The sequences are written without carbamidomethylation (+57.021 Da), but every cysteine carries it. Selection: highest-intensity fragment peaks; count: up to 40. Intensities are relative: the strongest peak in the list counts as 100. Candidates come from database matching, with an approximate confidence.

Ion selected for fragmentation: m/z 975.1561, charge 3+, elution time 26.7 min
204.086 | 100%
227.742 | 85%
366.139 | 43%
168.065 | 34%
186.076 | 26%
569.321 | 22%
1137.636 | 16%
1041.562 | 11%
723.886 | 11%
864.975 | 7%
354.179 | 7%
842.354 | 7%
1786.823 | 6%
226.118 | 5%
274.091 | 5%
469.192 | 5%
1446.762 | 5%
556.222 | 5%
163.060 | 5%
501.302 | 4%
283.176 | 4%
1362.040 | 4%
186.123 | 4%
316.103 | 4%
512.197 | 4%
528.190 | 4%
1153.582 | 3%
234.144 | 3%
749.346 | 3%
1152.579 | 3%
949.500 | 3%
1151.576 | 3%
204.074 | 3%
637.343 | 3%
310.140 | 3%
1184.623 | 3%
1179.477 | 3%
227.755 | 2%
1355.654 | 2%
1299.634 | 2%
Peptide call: (pyro)-QELDSSQAPQQPGKPPDPGRPTQPGLSK
Match confidence: strong, 90%
Modifications: cyclisation to pyroglutamate on the N-terminus; Molecular formula: C125H199N37O44; Cleavages seen: 8 of 27; Measured neutral mass: 2922.446 Da; Order taken from the database: Q1-D4, S6-A8, P9-Q11, P12-K14, P15-D17, P18-Q23, P24-L26, S27-K28
Peak assignments: 234.14 is y(2) +SK; 501.30 is y(5) +PGL; 1137.64 is y(11); 569.32 is y(11)++; 1446.76 is y(14) +PPD; 723.89 is y(14)++; 864.98 is y(17)++ +PGK; 1041.56 is y(20)++ +PQQ; 1184.62 is y(23)++ +SQA; 469.19 is b(4); 556.22 is b(5) +S; 842.35 is b(8) +SQA; 1786.82 is b(17); 283.18 is internal-PGK; 310.14 is internal-PPD; 354.18 is internal-PQQ; 637.34 is internal-PGRPTQ

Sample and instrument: Enzymatic digestion was performed using trypsin. MS2 fragmentation method: HCD.